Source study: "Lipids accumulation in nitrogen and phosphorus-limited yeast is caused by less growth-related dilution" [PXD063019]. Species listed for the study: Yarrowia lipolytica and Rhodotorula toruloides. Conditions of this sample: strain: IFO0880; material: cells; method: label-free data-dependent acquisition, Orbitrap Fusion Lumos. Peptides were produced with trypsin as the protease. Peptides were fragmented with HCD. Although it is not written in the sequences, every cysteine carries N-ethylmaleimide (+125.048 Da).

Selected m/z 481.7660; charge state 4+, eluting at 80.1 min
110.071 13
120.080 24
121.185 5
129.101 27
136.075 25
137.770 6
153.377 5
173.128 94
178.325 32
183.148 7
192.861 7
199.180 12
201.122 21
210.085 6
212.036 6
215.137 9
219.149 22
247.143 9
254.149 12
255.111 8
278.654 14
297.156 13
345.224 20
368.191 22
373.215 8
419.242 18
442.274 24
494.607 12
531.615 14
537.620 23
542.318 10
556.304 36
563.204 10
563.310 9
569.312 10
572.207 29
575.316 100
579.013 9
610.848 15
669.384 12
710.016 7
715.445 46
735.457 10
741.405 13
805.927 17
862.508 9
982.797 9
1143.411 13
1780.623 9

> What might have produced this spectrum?
* SILENFHTVTLIHMLR, probability 99%

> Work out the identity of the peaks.
575.316 [y14+++]; 173.128 [a2]; 556.304 [y4]; 120.080 [imm F]; 537.620 [y13+++]; 201.122 [b2]; 419.242 [y3]; 805.927 [y13++]; 610.848 [y10++]; 278.654 [y4++]; 110.071 [imm H]; 741.405 [y12++]; 669.384 [y5]; 494.607 [y12+++]; 542.318 [y9++]; 215.137 [int TL]

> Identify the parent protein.
Phosphodiesterase (Rt10032_c03g1324, A0A511KAA5, Rhodotorula toruloides), residues 532 to 547 (other genes whose proteins hold it: 2).

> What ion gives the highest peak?
The ion y14+++ gives the peak at m/z 575.316; it corresponds to the last 14 residues (LENFHTVTLIHMLR), charge 3+.

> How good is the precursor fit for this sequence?
From the calculated m/z, 481.7673, an error of -2.7 ppm follows.